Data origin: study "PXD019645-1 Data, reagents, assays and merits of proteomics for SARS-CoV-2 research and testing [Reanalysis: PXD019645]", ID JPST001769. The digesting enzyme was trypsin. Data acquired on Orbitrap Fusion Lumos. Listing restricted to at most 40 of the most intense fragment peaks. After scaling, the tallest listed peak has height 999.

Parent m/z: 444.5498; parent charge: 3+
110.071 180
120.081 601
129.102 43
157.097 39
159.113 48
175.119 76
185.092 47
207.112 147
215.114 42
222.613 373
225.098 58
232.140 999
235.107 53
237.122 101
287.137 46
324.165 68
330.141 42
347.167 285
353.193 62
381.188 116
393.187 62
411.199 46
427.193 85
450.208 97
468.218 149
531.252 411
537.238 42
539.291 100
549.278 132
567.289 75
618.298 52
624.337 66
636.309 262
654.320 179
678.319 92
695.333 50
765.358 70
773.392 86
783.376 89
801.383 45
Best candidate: GSVHSVSFSPDGR (very high, 99%)
Mods: none
Calculated mass: 1330.6266 Da
Matched intensity: 91%
Residues the ladder does not order: G1-H4
Labelled peaks: 110.07 = imm(H) | 120.08 = imm(F) | 157.10 = int. SP-CO | 175.12 = y1 | 185.09 = int. SP | 207.11 = int. SF-CO | 215.11 = y2-NH3 | 222.61 = y4++ | 225.10 = int. HS | 232.14 = y2 | 235.11 = int. SF | 324.17 = int. SVH | 330.14 = y3-NH3 | 347.17 = y3 | 353.19 = a4 | 381.19 = b4 | 411.20 = int. SVHS | 427.19 = y4-NH3 | 450.21 = b5-H2O | 468.22 = b5 | 531.25 = y5 | 539.29 = a6 | 549.28 = b6-H2O | 567.29 = b6 | 636.31 = b7-H2O | 654.32 = b7 | 678.32 = y6 | 765.36 = y7 | 773.39 = a8 | 783.38 = b8-H2O | 801.38 = b8